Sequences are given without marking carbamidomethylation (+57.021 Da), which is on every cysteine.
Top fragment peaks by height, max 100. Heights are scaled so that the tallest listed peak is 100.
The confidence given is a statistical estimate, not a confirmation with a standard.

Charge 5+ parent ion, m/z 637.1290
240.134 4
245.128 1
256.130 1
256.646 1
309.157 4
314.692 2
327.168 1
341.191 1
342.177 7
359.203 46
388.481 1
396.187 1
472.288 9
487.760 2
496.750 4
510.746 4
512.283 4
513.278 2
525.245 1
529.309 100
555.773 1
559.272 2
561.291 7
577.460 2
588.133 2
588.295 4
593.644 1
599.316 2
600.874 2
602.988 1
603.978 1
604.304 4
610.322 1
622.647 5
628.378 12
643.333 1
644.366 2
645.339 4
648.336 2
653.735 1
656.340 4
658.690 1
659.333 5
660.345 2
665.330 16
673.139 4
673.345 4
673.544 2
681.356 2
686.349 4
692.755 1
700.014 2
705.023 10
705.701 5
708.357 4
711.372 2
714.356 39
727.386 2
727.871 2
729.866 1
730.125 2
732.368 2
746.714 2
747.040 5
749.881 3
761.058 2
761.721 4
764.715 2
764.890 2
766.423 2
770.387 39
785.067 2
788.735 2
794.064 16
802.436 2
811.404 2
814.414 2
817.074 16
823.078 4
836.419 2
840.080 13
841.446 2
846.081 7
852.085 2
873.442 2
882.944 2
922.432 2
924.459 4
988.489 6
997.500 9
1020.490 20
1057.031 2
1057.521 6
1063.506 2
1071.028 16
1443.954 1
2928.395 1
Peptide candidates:
1) YGDIR(+14.02)TYHPPAQLTHTQFPAASSVGLPSR (high, 99%)
Monoisotopic mass: 3180.6105 Da; Error: -0.6 ppm; Share of listed intensity explained: 66%; Protein match: Msx2-interacting protein (SPEN, Q96T58); Organism: Homo sapiens; Precursor neutral mass: 3180.609 Da
Interpreted peaks: 240.134 internal PAA | 245.128 internal FP | 256.646 y5-NH3++ | 314.692 y6++ | 327.168 internal PAAS | 341.191 y3-H2O+ | 342.177 y3-NH3+ | 359.203 y3+ | 472.288 y4+ | 510.746 b8++ | 512.283 y5-NH3+ | 529.309 y5+ | 559.272 b9++ | 622.647 b16+++ | 628.378 y6+ | 665.330 b17+++ | 714.356 b18+++ | 746.714 b19+++ | 770.387 b20+++ | 794.064 b21+++ | 802.436 y8+ | 814.414 b14++ | 823.078 b22+++ | 852.085 b23+++ | 882.944 b15++ | 924.459 b16-H2O++ | 988.489 b17-H2O++ | 997.500 b17++ | 1020.490 b8+ | 1071.028 b18++

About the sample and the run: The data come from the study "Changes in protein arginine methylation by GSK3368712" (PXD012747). The sample derives from Homo sapiens. Proteolytic enzyme: trypsin. Fragmentation type: HCD.